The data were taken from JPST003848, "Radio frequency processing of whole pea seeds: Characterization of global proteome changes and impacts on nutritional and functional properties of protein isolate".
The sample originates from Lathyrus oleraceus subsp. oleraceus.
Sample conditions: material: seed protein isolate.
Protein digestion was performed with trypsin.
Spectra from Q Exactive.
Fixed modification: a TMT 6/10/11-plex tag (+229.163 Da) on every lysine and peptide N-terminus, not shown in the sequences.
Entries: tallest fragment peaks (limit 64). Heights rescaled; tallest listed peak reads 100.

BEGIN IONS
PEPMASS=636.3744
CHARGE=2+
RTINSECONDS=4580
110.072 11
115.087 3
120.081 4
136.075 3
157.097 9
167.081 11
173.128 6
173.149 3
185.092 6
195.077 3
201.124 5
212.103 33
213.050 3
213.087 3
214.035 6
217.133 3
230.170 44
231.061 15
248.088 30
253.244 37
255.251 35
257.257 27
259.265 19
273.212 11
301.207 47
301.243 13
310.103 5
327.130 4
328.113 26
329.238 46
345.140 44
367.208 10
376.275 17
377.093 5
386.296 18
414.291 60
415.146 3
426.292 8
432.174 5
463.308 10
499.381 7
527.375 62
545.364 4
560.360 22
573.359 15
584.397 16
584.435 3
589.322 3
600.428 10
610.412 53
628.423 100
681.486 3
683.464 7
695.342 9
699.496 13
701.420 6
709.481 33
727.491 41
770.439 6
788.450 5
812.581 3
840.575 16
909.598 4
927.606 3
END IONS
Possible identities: {"AILTVLSPND": "99%"}
Modified residues: only the fixed ones; Calculated mass: 1270.7336 Da; Precursor error: +0.5 ppm; Bonds covered: 8 of 9; Measured neutral mass: 1270.734 Da; Peptide ends: one end was not made by the enzyme
Peaks accounted for: {"int. SP-CO": 157.10, "int. SP-H2O": 167.08, "int. TV-CO": 173.13, "int. SP": 185.09, "int. TV": 201.12, "int. PN": 212.10, "cleaved tag": 230.17, "y2-NH3": 231.06, "y2": 248.09, "a1": 273.21, "b1": 301.21, "y3-H2O": 327.13, "y3-NH3": 328.11, "y3": 345.14, "a2": 386.30, "b2": 414.29, "y4-NH3": 415.15, "y4": 432.17, "a3": 499.38, "b3": 527.38, "a4": 600.43, "b4-H2O": 610.41, "b4": 628.42, "a5": 699.50, "b5-H2O": 709.48, "b5": 727.49, "a6": 812.58, "b6": 840.58, "b7-H2O": 909.60, "b7": 927.61}